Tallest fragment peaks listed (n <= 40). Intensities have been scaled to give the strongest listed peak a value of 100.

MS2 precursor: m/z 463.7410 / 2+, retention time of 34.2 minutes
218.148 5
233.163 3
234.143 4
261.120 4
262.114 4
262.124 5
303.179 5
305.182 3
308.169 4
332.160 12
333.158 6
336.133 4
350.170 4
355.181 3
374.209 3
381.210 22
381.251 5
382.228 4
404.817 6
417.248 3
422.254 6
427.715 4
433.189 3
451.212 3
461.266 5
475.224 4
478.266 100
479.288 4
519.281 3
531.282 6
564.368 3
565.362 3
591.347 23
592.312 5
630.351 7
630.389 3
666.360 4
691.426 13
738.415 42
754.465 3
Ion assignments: 218.15: y2, 261.12: internal PY, 332.16: internal PYA, 336.13: b3, 381.21: y3, 478.27: y4, 591.35: y5, 738.42: y6
Interpretation: GMFIPYAK, secure
Modified residues: none
Elemental formula: C45H67N9O10S
Intensity explained: 60%
Backbone bonds with an ion: 5 of 7
Observed mass: 925.467 Da

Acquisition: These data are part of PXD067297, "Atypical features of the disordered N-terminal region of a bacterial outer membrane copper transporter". The sample under study is from Caulobacter vibrioides NA1000. Experimental condition: strain: NA1000; medium: PYE. Digestion was done with trypsin. MS instrument: timsTOF Pro.